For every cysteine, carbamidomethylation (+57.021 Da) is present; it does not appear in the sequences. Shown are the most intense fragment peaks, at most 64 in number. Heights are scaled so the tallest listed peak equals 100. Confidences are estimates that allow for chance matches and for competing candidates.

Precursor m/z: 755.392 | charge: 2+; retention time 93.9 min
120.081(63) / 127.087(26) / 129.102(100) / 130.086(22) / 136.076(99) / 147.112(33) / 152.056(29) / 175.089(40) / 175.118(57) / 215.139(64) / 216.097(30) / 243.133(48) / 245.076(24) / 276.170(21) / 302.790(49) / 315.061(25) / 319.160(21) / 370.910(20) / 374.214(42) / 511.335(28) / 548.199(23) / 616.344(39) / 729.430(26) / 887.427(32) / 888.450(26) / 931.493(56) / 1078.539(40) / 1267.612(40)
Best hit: KDTSFAMLLEAQR, high
PTMs: none | Formula: C65H108N18O21S | Bond coverage: 5 of 12 | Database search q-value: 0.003 | Protein: Glutathione synthetase (gshB, B4EUS2) | Protein positions: 18-30 | Taxon: Proteus mirabilis
What each peak is:
120.081(63) = immonium F / 127.087(26) = ? / 129.102(100) = ? / 130.086(22) = ? / 136.076(99) = ? / 147.112(33) = ? / 152.056(29) = ? / 175.089(40) = ? / 175.118(57) = y1 / 215.139(64) = ? / 216.097(30) = ? / 243.133(48) = ? / 245.076(24) = ? / 276.170(21) = ? / 302.790(49) = ? / 315.061(25) = ? / 319.160(21) = ? / 370.910(20) = ? / 374.214(42) = y3 / 511.335(28) = ? / 548.199(23) = ? / 616.344(39) = y5 / 729.430(26) = y6 / 887.427(32) = ? / 888.450(26) = ? / 931.493(56) = y8 / 1078.539(40) = ? / 1267.612(40) = ?

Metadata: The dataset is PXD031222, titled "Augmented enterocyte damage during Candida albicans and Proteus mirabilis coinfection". Species in the dataset: Candida albicans and Proteus mirabilis HI4320. Pellets were bead-beaten in SDS lysis buffer; supernatants were concentrated on C4 SPE. Proteins were reduced, alkylated, acetone-precipitated and digested with trypsin/LysC. Nano-LC on a 50 cm C18 column, positive ESI, Q Exactive HF data-dependent Top15 HCD, label-free. Recorded for this sample: strain: HI4320; medium: KBM cell culture medium; treatment: none (unconditioned medium); time: 5 h. The digest was prepared with trypsin. Instrument = Q Exactive HF.